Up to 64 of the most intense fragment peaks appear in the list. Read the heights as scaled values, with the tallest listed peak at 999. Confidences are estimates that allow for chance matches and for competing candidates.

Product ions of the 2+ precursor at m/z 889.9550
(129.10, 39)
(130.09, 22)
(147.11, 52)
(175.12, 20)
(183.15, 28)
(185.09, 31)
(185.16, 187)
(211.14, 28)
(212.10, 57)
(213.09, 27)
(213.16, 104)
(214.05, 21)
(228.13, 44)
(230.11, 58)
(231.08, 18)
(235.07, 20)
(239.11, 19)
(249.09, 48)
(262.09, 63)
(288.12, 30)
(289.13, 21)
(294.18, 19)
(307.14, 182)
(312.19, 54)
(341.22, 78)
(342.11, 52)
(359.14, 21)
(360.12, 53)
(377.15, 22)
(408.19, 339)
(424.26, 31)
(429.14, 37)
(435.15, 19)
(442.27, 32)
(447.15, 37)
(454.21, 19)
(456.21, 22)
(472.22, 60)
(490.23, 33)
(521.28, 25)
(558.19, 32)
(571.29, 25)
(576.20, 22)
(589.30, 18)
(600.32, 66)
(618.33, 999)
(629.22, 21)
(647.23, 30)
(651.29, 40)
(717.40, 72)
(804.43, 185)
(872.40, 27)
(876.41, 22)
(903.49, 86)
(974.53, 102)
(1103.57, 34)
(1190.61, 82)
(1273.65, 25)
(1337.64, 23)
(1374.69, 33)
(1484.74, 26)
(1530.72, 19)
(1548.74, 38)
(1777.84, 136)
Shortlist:
#1 IVQTM[Oxidation]SEAVSVPITC[Carbamidomethyl]K (confident, 99%)
Mods: oxidation on M5 and carbamidomethylation on C15; Calculated monoisotopic mass: 1777.8954 Da; Explained intensity: 83%; Bonds covered: 14 of 15; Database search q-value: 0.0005; Observed mass: 1777.895 Da
Fragment annotation: 129.10 y1-H2O | 130.09 y1-NH3 | 147.11 y1 | 183.15 PI-CO internal | 185.16 a2 | 211.14 PI internal | 212.10 QT-H2O internal | 213.16 b2 | 228.13 VQ internal | 230.11 QT internal | 231.08 TM[Oxidation]-H2O internal | 235.07 M[Oxidation]S internal | 249.09 TM[Oxidation] internal | 262.09 TC[Carbamidomethyl] internal | 288.12 SEA internal | 289.13 y2-H2O | 294.18 PIT-H2O internal | 307.14 y2 | 312.19 PIT internal | 341.22 b3 | 359.14 QTM[Oxidation]-H2O internal | 377.15 QTM[Oxidation] internal | 408.19 y3 | 424.26 b4-H2O | 435.15 M[Oxidation]SEA internal | 442.27 b4 | 472.22 PITC[Carbamidomethyl] internal | 521.28 y4 | 571.29 b5-H2O | 589.30 b5 | 600.32 y5-H2O | 618.33 y5 | 717.40 y6 | 804.43 y7 | 876.41 b8 | 903.49 y8 | 974.53 y9 | 1103.57 y10 | 1190.61 y11 | 1273.65 y12-CH4SO | 1337.64 y12 | 1374.69 y13-CH4SO | 1548.74 y14-H2O

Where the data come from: The study's record names Spodoptera frugiperda and Trichoplusia ni. Recorded for this sample: strain: Sf21; material: cells; extract: tryptic peptides, high pH reversed-phase prefractionated; method: MaxQuant Andromeda peak list, HCD FTMS. Digestion protease: trypsin. Processing: isotope clusters collapsed and converted to charge 1; other peaks left as measured.